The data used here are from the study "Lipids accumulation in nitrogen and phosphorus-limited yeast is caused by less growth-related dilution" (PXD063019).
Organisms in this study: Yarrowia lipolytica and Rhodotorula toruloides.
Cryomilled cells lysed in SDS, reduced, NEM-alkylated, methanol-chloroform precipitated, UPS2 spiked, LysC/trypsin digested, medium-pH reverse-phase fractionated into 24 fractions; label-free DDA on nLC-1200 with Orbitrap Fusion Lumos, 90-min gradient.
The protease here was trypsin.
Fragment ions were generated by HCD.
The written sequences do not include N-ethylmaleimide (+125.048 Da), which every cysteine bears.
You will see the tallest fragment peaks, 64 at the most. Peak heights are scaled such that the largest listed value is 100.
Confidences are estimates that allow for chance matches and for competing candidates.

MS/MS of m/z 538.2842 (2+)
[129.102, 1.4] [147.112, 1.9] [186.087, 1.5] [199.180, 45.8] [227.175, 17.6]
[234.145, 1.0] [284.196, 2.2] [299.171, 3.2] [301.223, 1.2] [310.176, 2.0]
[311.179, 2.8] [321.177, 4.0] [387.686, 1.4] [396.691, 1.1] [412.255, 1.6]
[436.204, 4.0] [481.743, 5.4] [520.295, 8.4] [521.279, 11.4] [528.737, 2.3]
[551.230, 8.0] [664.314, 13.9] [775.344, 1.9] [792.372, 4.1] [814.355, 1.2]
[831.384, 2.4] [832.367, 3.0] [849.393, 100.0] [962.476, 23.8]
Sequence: ILGQLDDSSK [0.99]
PTMs: none
Calculated monoisotopic mass: 1074.5557 Da
Error: -1.7 ppm
Intensity explained: 89%
Backbone bonds with an ion: 9 of 9
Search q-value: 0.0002
Order taken from the database: none
Annotation:
mz,ion
849.393,y8
199.180,a2
962.476,y9
227.175,b2
664.314,y6
551.230,y5
481.743,y9(2+)
792.372,y7
436.204,y4
321.177,y3
299.171,int(LGQ)
832.367,y8-NH3
831.384,y8-H2O
284.196,b3
775.344,y7-NH3
147.112,y1
412.255,b4
186.087,int(GQ)
387.686,y7-H2O(2+)
129.102,y1-H2O
396.691,y7(2+)
234.145,y2